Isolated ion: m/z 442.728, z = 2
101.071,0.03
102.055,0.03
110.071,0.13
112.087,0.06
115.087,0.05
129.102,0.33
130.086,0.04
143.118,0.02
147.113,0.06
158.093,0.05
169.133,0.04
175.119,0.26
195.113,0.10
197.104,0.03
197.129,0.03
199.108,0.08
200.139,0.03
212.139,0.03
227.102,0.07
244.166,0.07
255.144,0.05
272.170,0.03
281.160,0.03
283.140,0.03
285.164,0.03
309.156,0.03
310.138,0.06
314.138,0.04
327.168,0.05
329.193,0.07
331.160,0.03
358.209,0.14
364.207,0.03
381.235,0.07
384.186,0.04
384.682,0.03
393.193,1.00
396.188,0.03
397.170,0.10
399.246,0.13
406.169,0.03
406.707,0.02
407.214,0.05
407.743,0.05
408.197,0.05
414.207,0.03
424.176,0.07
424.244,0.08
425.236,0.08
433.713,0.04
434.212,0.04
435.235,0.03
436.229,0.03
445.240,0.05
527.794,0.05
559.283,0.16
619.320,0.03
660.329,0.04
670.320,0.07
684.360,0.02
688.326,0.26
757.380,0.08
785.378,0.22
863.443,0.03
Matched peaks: y1+ (147.113), y4+ (358.209), y5+ (445.240), y6+ (559.283), y7+ (688.326), y8+ (785.378), y8++ (393.193), b2+ (197.129), y1-H2O+ (129.102), y1-NH3+ (130.086), y7-H2O+ (670.320), y8-H2O++ (384.186), y8-NH3++ (384.682), a2+ (169.133), parent-NH3++ (434.212), PE-CO internal (199.108), PE internal (227.102), imm(E) (102.055)
Peptide call: VPENSPGGK
Chance of being right: 99%
Elemental formula: C37H61N11O14
Theoretical neutral mass: 883.4399 Da
Intensity explained: 52%
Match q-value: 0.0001
Protein: Sulfatase (Amuc_1074, B2UR15)
Order not fixed by the main ion series: P6-G8

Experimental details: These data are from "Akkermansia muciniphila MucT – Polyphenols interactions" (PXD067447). The sample was sourced from Akkermansia muciniphila ATCC BAA-835. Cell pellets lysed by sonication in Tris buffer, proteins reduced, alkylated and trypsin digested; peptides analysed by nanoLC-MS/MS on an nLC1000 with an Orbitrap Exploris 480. Proteolysis was carried out with trypsin. Recorded with HCD fragmentation (instrument: Orbitrap Exploris 480).